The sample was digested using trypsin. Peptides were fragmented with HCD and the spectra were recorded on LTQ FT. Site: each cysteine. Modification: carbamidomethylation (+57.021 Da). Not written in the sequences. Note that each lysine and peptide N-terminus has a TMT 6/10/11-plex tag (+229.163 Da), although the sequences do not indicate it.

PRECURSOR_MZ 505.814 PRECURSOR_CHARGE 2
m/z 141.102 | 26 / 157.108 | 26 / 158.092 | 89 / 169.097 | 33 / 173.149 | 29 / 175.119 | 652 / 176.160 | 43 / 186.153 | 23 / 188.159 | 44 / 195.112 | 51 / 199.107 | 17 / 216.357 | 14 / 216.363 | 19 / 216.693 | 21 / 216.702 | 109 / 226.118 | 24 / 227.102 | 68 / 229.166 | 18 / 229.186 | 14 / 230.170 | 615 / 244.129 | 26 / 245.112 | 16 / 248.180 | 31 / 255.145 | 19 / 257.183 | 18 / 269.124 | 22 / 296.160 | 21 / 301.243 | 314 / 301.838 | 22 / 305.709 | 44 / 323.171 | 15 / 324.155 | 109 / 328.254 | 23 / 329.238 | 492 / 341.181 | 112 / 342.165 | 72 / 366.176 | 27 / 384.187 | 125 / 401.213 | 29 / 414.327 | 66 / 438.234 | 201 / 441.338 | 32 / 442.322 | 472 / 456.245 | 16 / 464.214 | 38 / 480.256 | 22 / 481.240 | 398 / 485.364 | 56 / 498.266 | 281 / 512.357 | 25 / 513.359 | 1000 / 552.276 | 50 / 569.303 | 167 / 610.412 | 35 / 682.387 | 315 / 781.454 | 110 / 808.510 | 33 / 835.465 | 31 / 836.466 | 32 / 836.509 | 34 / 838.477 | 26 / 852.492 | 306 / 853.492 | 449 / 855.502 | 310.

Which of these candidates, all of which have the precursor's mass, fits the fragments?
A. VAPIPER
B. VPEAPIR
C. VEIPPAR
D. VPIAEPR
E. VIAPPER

Answer: E (VIAPPER). The b and y ions that match come to 6 for A, 4 for B, 4 for C, 6 for D and 10 for E.

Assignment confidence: very likely
Peak assignments: [(513.359, "b3"), (175.119, "y1"), (230.170, "whole tag"), (329.238, "b1"), (442.322, "b2"), (481.240, "y4-NH3"), (682.387, "y6"), (301.243, "a1"), (498.266, "y4"), (569.303, "y5"), (384.187, "y3-NH3"), (324.155, "PPE internal"), (158.092, "y1-NH3"), (227.102, "PE internal"), (414.327, "a2"), (485.364, "a3"), (195.112, "PP internal"), (552.276, "y5-NH3"), (610.412, "b4"), (836.509, "b6"), (169.097, "AP internal"), (808.510, "a6"), (401.213, "y3"), (141.102, "AP-CO internal"), (157.108, "y1-H2O"), (480.256, "y4-H2O"), (199.107, "PE-CO internal")]